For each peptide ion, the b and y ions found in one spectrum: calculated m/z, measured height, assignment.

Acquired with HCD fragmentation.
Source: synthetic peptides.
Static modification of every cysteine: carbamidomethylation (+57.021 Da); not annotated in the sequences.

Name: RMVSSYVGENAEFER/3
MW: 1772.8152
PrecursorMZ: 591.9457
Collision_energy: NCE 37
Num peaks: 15
175.119 35 y1
304.162 6 y2
451.230 34 y3
474.249 3 b4
561.281 52 b5
580.273 34 y4
651.310 26 y5
724.345 100 b6
765.353 36 y6
823.413 21 b7
880.435 20 b8
894.395 12 y7
951.417 67 y8
1009.477 11 b9
1050.485 10 y9

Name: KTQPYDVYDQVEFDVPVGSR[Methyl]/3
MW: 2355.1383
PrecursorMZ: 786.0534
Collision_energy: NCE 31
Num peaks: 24
189.135 4 y1
265.158 12 y5++
333.188 7 y3
358.208 12 b3
432.257 5 y4
455.261 2 b4
529.309 100 y5
555.759 5 b9++
618.325 3 b5
619.788 7 b10++
628.378 32 y6
669.322 9 b11++
733.352 9 b6
733.844 1 b12++
743.405 35 y7
832.420 23 b7
890.473 44 y8
995.483 15 b8
1019.516 52 y9
1110.510 16 b9
1118.584 9 y10
1238.569 24 b10
1337.637 9 b11
1466.680 5 b12

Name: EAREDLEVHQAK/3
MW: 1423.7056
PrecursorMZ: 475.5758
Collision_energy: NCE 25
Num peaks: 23
147.113 12 y1
218.150 9 y2
242.137 47 y4++
291.672 91 y5++
301.132 3 b5++
346.208 25 y3
356.193 12 y6++
357.674 6 b6++
412.735 75 y7++
422.196 19 b7++
470.248 88 y8++
483.267 100 y4
540.259 22 b9++
582.336 66 y5
601.258 75 b5
604.289 22 b10++
612.820 3 y10++
639.807 31 b11++
648.339 6 y11++
711.378 22 y6
714.342 34 b6
843.384 62 b7
942.453 16 b8

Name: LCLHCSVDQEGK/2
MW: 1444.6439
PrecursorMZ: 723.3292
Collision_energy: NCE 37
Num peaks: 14
147.113 67 y1
204.134 100 y2
274.122 96 b2
333.177 27 y3
461.235 28 y4
524.265 35 b4
530.230 28 y9++
576.262 42 y5
684.296 29 b5
762.363 54 y7
922.393 78 y8
985.423 50 b8
1059.452 65 y9
1172.536 25 y10

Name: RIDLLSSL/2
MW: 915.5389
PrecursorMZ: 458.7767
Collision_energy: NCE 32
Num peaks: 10
132.102 48 y1
219.134 53 y2
270.192 2 b2
306.166 5 y3
349.713 2 b6++
385.219 52 b3
498.303 100 b4
611.388 67 b5
698.420 39 b6
785.452 25 b7

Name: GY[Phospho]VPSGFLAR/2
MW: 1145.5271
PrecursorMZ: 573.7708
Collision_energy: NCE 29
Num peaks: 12
175.119 2 y1
246.156 2 y2
301.058 63 b2
359.240 2 y3
374.211 13 y7++
400.127 23 b3
423.745 6 y8++
506.309 1 y4
563.330 5 y5
650.362 8 y6
747.415 100 y7
846.483 6 y8